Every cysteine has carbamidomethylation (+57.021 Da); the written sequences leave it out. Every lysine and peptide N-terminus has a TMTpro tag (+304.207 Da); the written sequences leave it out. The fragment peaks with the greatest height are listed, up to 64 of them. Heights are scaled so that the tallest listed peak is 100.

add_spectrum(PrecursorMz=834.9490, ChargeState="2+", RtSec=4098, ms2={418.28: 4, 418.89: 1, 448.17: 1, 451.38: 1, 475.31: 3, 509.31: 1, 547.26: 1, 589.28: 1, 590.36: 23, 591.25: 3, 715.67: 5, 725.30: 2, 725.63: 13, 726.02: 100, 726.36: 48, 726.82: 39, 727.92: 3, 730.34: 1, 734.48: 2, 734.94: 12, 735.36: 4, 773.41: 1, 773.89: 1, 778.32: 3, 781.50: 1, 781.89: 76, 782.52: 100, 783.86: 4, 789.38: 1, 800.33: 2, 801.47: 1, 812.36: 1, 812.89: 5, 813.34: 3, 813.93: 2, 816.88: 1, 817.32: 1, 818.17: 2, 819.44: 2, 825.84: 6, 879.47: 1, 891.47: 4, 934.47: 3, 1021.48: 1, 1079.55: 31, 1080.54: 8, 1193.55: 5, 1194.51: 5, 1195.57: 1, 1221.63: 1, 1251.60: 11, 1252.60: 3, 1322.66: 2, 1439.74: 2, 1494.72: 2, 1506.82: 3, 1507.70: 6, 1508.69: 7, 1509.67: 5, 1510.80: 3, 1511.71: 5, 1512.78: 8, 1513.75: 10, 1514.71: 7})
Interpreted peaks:
547.26,y(5)
735.36,y(7) +ST
891.47,y(9) +GV
1079.55,y(11) +GM
1251.60,y(13) +GD
418.28,b(1) +L
475.31,b(2) +G
590.36,b(3) +D
778.32,b(5) +GM
934.47,b(7) +GV
1021.48,b(8) +S
1221.63,b(10) +TV
1322.66,b(11) +T
1494.72,b(13) +AT
1193.55,a(10)
825.84,precursor-H2O++
591.25,b(3) 13C
1080.54,y(11) 13C
1252.60,y(13) 13C
Sequence: LGDGMGVSTVTATR
Conf.: 90%
Alternative assignments: nothing close
Modifications: only the fixed ones; Chemical formula: C63[13C]7H122N18[15N]2O24S; Calculated monoisotopic mass: 1667.8837 Da; Precursor mass error: -0.2 ppm; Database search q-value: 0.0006; Protein match: Alkaline phosphatase (ALPL, A0A1D5R5B1); Species: Macaca mulatta; Neutral mass: 1667.883 Da; Specificity: one end was not made by the enzyme

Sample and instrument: The sample is from Macaca mulatta. Sample details: run type: fraction series; material: seminal fluid; mixed conditions: pre-THC, moderate THC, heavy THC and post-discontinuation samples plus pooled reference. Protease used: trypsin. Data were collected on Orbitrap Fusion. Low-resolution MS/MS; allow 0.5 m/z on fragment masses.